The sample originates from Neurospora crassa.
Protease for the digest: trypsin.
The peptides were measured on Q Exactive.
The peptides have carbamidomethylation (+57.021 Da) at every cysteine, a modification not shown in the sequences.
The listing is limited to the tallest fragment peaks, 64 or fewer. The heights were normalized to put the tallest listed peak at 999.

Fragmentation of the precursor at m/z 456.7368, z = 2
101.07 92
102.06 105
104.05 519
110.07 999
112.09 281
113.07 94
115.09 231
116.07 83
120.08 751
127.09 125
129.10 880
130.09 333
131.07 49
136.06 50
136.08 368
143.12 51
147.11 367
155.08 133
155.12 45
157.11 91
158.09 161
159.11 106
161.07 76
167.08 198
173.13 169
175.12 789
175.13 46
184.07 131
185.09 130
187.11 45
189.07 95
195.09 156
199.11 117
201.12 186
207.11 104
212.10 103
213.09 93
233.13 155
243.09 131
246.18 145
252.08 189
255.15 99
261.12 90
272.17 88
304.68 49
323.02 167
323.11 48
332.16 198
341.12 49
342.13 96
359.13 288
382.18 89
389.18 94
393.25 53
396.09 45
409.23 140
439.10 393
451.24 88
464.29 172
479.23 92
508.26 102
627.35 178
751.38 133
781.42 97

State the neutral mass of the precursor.
911.459 Da, which is the difference m/z − 1.00728 multiplied by 2.

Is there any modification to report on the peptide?
None.

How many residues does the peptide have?
Residues: 8.

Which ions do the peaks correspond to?
y1 +K = 147.11; y2 +V = 246.18; y3 +F = 393.25; y4 +A = 464.29; y5 +Y = 627.35; y7 +GP = 781.42; b2 +MG = 189.07; y1-H2O = 129.10; y1-NH3 = 130.09; a2 = 161.07; internal PYA = 332.16; internal YAF = 382.18; internal GPYA = 389.18; internal PYAF = 479.23; imm M = 104.05; imm F = 120.08; imm Y = 136.08

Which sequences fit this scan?
1. MGPYAFVK: 99%

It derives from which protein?
Uncharacterized protein (NCU07112, Q7S663), residues 305 to 312.

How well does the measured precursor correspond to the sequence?
A theoretical m/z of 456.7360 puts the error at +1.7 ppm.